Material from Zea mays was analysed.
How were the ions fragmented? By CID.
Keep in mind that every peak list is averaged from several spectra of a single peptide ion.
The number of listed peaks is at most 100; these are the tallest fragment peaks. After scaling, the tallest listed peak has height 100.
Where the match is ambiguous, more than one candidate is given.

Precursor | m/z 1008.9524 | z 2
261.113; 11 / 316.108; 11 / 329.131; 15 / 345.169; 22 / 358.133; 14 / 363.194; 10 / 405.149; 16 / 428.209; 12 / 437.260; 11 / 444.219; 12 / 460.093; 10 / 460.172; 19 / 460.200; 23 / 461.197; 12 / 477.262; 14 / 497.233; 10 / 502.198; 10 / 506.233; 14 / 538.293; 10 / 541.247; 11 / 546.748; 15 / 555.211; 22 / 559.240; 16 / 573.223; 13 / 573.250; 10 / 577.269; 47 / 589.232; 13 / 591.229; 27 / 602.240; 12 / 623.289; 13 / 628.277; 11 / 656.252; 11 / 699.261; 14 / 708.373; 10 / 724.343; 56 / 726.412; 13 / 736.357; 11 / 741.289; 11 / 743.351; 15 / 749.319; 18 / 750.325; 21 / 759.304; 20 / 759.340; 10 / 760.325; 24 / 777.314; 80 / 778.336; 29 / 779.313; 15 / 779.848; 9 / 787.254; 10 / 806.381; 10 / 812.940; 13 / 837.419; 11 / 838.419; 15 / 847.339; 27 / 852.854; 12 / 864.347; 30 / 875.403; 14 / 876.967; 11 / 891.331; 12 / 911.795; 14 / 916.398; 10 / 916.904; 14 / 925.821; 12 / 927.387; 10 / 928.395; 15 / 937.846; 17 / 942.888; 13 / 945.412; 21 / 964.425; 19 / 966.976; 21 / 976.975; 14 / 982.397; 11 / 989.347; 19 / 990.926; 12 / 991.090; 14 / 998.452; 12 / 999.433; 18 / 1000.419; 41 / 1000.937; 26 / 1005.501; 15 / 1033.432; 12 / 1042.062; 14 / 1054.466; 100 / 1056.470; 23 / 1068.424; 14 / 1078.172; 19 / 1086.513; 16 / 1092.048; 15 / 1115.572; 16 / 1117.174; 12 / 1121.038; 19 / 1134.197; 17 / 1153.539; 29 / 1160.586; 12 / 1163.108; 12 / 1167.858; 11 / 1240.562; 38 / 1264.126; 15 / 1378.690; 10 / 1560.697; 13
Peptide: STGVDMWSVGC[Carbamidomethyl]IFAEMAR - 99%
Mods: carbamidomethylation on C11; Elemental formula: C86H133N23O27S3; Theoretical neutral mass: 2015.8903 Da; Backbone bonds with an ion: 10 of 17; Residues whose order the peaks leave open: S1-V4, G10-C11, E15-R18
Peak assignments:
345.169 b(4)
405.149 internal MWS
460.200 b(5)
461.197 b(5) M+1
506.233 y(4)
573.223 b(6)-H2O
577.269 y(5)
591.229 b(6)
724.343 y(6)
749.319 a(7)
759.304 b(7)-H2O
777.314 b(7)
837.419 y(7)
864.347 b(8)
945.412 b(9)-H2O
1000.419 precursor-NH3^2
1000.937 precursor-NH3^2 M+1
1054.466 y(9)
1153.539 y(10)
1240.562 y(11)